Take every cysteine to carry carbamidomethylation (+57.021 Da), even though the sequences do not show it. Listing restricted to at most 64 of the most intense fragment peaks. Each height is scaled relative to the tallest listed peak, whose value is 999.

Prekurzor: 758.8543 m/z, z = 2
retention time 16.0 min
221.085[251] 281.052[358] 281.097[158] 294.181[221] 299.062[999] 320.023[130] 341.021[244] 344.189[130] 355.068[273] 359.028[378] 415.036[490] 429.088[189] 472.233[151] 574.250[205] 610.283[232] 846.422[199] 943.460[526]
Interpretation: SKQDDPHVSNDFK
Chance of being right: 0.90
Modifications: none
Formula: C64H97N19O24
Error: -0.9 ppm
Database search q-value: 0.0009
Neutral mass: 1515.694 Da
Residues the ladder does not order: S1-Q3, H7-V8, S9-D11, F12-K13
What each peak is:
* 294.181 = y2
* 344.189 = b3
* 472.233 = y8++
* 574.250 = b5
* 610.283 = y5
* 846.422 = y7
* 943.460 = y8

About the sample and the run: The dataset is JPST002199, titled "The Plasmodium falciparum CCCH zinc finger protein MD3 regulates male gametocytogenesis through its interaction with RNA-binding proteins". Experimental condition: organism: Plasmodium falciparum. The protein sample was treated with trypsin for digestion. Fragmented using HCD.